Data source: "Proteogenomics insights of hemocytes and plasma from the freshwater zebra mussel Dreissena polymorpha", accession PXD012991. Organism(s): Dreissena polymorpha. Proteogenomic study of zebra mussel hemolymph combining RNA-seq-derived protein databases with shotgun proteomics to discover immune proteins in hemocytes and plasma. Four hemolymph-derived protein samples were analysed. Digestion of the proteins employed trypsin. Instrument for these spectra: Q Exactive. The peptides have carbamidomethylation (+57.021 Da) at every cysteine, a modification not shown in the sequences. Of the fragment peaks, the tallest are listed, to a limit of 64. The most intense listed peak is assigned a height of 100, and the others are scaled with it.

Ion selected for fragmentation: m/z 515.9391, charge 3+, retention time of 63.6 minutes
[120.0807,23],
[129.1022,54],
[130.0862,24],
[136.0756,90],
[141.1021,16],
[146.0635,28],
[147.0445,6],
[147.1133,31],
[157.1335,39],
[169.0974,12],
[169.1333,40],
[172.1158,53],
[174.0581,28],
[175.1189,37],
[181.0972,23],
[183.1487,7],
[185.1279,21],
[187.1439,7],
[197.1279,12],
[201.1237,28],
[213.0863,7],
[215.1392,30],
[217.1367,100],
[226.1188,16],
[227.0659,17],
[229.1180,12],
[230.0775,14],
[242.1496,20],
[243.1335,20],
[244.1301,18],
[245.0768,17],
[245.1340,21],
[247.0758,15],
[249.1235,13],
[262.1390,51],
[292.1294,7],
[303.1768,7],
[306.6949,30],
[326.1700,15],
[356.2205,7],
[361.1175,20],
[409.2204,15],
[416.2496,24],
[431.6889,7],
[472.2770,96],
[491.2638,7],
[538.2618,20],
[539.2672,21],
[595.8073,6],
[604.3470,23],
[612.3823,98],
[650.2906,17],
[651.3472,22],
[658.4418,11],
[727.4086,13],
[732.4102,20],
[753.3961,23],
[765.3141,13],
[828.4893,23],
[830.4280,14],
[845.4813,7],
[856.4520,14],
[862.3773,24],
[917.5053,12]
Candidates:
  MLMDNIDKIPIDK | 0.90
Chemical formula: C67H116N16O21S2
Precursor error: +0.8 ppm
Backbone bonds with an ion: 5 of 12
Order not fixed by the main ion series: M1-L2, M3-I6, D7-I9, P10-I11
Marked peaks:
  129.1022 y1-H2O
  130.0862 y1-NH3
  147.1133 y1
  217.1367 a2
  244.1301 y2-H2O
  245.1340 b2
  262.1390 y2
  326.1700 internal PID
  361.1175 internal MDN
  472.2770 y4
  651.3472 y11++
  828.4893 y7